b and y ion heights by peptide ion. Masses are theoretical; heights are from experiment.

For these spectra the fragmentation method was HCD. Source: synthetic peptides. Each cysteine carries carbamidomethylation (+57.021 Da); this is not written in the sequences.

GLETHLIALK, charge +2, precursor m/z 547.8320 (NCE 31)
147.113 = 100 "y1+"
171.113 = 70 "b2+"
260.197 = 38 "y2+"
300.155 = 20 "b3+"
331.234 = 48 "y3+"
347.734 = 15 "y6++"
398.258 = 38 "y7++"
401.203 = 4 "b4+"
444.318 = 40 "y4+"
462.779 = 26 "y8++"
519.321 = 23 "y9++"
538.262 = 22 "b5+"
557.402 = 34 "y5+"
651.346 = 55 "b6+"
694.461 = 59 "y6+"
764.430 = 35 "b7+"
795.509 = 84 "y7+"
835.467 = 82 "b8+"
924.551 = 98 "y8+"
948.551 = 26 "b9+"

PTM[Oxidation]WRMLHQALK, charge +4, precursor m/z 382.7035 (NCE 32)
147.113 = 100 "y1+"
199.108 = 14 "b2+"
260.197 = 37 "y2+"
298.679 = 11 "y5++"
331.234 = 28 "y3+"
344.665 = 29 "b5++"
346.143 = 2 "b3+"
357.174 = 5 "b8+++"
399.860 = 10 "b9+++"
410.186 = 15 "b6++"
420.742 = 12 "y7++"
443.902 = 2 "y10+++"
459.293 = 20 "y4+"
466.728 = 12 "b7++"
477.585 = 4 "y11+++"
498.792 = 7 "y8++"
535.257 = 21 "b8++"
591.832 = 23 "y9++"
596.352 = 15 "y5+"
599.286 = 7 "b9++"
634.805 = 3 "b10++"
665.350 = 6 "y10++"
688.324 = 5 "b5+"
709.436 = 1 "y6+"
819.364 = 7 "b6+"
932.448 = 12 "b7+"
1069.507 = 2 "b8+"

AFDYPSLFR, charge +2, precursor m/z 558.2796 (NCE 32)
175.119 = 5 "y1+"
219.113 = 25 "b2+"
310.182 = 8 "y5++"
322.187 = 3 "y2+"
334.140 = 46 "b3+"
391.713 = 3 "y6++"
435.271 = 2 "y3+"
522.303 = 8 "y4+"
619.356 = 100 "y5+"
782.420 = 39 "y6+"
897.446 = 58 "y7+"
1044.515 = 1 "y8+"

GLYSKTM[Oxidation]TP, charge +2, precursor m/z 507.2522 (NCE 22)
171.113 = 21 "b2+"
217.118 = 43 "y2+"
334.176 = 14 "b3+"
399.197 = 4 "b7++"
421.208 = 5 "b4+"
422.199 = 100 "y7++"
465.201 = 1 "y4+"
478.742 = 3 "y8++"
549.303 = 2 "b5+"
593.296 = 10 "y5+"
680.328 = 53 "y6+"
797.386 = 48 "b7+"
843.392 = 57 "y7+"